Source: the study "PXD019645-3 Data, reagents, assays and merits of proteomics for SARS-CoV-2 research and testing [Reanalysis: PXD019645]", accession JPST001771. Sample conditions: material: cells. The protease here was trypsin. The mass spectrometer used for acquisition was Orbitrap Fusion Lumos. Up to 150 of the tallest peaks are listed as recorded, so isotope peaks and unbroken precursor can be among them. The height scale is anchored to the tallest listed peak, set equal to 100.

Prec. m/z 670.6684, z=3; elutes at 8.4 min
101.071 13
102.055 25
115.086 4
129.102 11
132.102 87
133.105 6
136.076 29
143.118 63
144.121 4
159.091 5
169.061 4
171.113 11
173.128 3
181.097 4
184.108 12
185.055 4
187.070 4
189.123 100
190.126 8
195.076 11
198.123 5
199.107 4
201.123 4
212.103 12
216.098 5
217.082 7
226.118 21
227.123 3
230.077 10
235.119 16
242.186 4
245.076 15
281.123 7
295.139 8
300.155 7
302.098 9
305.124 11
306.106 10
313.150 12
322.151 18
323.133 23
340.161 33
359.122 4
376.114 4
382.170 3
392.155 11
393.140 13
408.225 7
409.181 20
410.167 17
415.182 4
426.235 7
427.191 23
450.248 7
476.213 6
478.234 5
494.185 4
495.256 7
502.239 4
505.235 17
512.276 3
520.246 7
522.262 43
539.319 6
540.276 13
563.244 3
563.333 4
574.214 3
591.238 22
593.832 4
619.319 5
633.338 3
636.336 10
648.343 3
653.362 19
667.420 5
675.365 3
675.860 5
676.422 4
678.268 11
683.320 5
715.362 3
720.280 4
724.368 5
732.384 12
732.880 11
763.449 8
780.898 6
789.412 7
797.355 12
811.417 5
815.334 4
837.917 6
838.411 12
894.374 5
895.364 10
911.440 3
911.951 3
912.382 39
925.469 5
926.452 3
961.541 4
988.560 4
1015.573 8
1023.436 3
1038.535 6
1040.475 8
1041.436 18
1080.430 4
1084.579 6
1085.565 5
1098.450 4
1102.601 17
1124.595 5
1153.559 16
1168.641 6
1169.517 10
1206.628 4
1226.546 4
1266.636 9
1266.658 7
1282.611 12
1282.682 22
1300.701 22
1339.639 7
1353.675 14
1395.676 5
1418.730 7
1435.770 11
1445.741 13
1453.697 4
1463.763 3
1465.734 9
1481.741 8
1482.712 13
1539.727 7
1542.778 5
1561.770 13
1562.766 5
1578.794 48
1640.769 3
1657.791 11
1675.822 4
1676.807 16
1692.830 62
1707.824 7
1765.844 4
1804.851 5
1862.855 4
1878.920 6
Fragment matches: 132.102 y1 +L, 189.123 y2 +G, 212.103 b2 +NP, 340.161 b3 +Q, 427.191 b4 +S, 540.276 b5 +I, 653.362 b6 +L, 1015.573 b9 +KPH, 1102.601 b10 +S, 1300.701 b12 +PT, 1463.763 b13 +Y, 732.384 b13++, 789.412 b14++ +N, 1692.830 b15 +D, 911.440 b16++ +E, 171.113 y2-H2O, 300.155 y3-H2O, 415.182 y4-H2O, 1339.639 y12-H2O, 1453.697 y13-NH3, 195.076 b2-NH3, 322.151 b3-H2O, 323.133 b3-NH3, 409.181 b4-H2O, 410.167 b4-NH3, 522.262 b5-H2O, 636.336 b6-NH3, 763.449 b7-H2O, 1084.579 b10-H2O, 1085.565 b10-NH3, 1282.682 b12-H2O, 1445.741 b13-H2O, 780.898 b14-NH3++, 1675.822 b15-NH3, 837.917 b15-H2O++, 838.411 b15-NH3++, 1804.851 b16-NH3, 184.108 a2, 1435.770 a13, 169.061 int. EG-H2O, 173.128 int. SI-CO, 181.097 int. PT-H2O, 187.070 int. EG, 198.123 int. PQ-CO, 199.107 int. PT, 201.123 int. SI, 216.098 int. QS, 217.082 int. DE-CO, 226.118 int. PQ, 230.077 int. ND, 235.119 int. PH, 242.186 int. LK, 245.076 int. DE, 295.139 int. PQS-H2O, 302.098 int. DEG, 313.150 int. PQS, 359.122 int. NDE, 393.140 int. YND, 426.235 int. PQSI, 450.248 int. KPHS, 476.213 int. PTYN, 494.185 int. TYND, 539.319 int. PQSIL, 591.238 int. PTYND, 720.280 int. PTYNDE, 101.071 immonium Q, 102.055 immonium E, 136.076 immonium Y, 133.105 y1 isotope, 190.126 y2 isotope, 227.123 int. PQ isotope, 732.880 b13++ isotope
Best match: NPQSILKPHSPTYNDEGL
Confidence in the match: high, 99%
Lower-ranked matches: none close
Modifications: none
Theoretical neutral mass: 2008.9854 Da
Matched intensity: 61%
Neutral mass: 2008.983 Da